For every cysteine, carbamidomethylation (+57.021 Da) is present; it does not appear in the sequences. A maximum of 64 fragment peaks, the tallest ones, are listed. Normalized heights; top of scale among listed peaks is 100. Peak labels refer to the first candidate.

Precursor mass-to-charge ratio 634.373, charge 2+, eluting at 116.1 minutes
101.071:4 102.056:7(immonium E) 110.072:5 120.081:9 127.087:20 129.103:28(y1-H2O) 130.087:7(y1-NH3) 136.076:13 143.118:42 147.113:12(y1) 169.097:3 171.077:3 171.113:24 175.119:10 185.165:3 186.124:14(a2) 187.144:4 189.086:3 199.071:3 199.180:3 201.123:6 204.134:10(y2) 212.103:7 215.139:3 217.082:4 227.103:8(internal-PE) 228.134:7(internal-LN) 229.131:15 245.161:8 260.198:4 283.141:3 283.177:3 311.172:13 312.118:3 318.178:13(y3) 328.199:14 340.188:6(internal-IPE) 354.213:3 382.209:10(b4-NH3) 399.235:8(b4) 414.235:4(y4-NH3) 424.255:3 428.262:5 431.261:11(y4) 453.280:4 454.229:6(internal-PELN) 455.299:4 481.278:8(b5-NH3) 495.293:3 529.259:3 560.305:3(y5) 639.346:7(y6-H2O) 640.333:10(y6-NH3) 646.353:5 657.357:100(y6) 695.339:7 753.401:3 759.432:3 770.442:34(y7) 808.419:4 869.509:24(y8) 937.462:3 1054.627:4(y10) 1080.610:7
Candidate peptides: {"[+43.0058]-AVGKVIPELNGK": "90%", "AVGK[+43.0058]VIPELNGK": "5%"}
Modified residues: carbamylation on the N-terminus; Molecular formula: C56H98N16O17; Explained intensity: 54%; Backbone bonds with an ion: 9 of 11; Species: Homo sapiens; Residues the ladder does not order: A1-V2, G3-K4

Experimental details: The sample was obtained from Homo sapiens. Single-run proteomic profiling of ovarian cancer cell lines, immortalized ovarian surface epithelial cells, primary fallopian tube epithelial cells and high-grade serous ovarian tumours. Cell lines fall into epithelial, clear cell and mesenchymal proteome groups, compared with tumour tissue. Recorded for this sample: material: cell line; strain: CAOV3. Protease: trypsin. The technique used to fragment the peptides was HCD.